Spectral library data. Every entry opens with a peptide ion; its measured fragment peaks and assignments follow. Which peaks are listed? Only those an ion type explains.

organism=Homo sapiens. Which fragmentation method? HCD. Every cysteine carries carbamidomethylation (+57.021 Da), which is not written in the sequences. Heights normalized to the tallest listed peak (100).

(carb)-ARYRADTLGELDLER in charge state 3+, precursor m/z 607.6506
136.076	27	imm(Y)
158.093	10	y1-NH3
175.120	55	y1
189.088	19	internal-DT-CO
215.140	9	internal-TL
217.083	15	internal-DT
388.695	76	b6²⁺
417.248	40	y3
506.237	100	internal-YRAD
532.277	10	y4
588.793	11	b10²⁺
601.649	11	prec-H2O³⁺
601.977	24	prec-NH3³⁺
645.359	17	y5
702.850	54	b12²⁺
831.425	25	y7
860.398	12	b7-NH3
1045.557	31	y9
Chance of being right: 99%